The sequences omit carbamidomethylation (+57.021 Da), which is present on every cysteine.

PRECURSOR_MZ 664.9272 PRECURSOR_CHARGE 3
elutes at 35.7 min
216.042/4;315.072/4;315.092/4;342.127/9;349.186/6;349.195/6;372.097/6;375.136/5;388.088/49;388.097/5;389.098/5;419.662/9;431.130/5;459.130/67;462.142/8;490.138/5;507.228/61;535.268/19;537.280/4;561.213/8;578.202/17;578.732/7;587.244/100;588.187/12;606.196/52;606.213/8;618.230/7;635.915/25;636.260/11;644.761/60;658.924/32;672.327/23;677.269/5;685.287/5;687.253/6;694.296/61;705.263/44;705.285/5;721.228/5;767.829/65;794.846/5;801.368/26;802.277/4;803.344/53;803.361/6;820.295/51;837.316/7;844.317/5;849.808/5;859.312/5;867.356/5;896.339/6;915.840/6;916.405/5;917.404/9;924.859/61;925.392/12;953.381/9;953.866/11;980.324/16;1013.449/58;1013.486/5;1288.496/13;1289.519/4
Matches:
#1 SGY[Phospho]AFVDCPDEHWAMK, confident
Theoretical neutral mass: 1991.7583 Da; Precursor mass error: +0.7 ppm; Bonds covered: 13 of 15; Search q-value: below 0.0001; Order taken from the database: A14-K16
Peaks accounted for: 216.04: Y(ph) immonium; 315.07: int. Y[Phospho]A; 342.13: int. PDE; 349.19: y3; 372.10: int. GY[Phospho]A; 375.14: int. VDC; 388.09: b3; 431.13: a4; 459.13: b4; 462.14: int. Y[Phospho]AF; 507.23: y8++; 535.27: y4; 561.21: int. Y[Phospho]AFV; 578.20: a5; 578.73: y9-NH3++; 587.24: y9++; 588.19: b5-H2O; 606.20: b5; 635.92: y15+++; 644.76: y10++; 658.92: precursor-H2O+++; 672.33: y5; 677.27: a6; 685.29: y11-H2O++; 687.25: b6-H2O; 694.30: y11++; 705.26: b6; 767.83: y12++; 794.85: y13-NH3++; 801.37: y6; 802.28: b7-H2O; 803.34: y13++; 820.30: b7; 915.84: y14-H2O++; 916.41: y7; 924.86: y14++; 953.38: y15++; 980.32: b8; 1013.45: y8; 1288.50: y10

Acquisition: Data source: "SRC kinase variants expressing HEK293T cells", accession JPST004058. Biological source: Homo sapiens. Sample conditions: strain: HEK293T; material: cell lysate; extract: TiO2 phosphopeptide enrichment. The digesting enzyme was trypsin.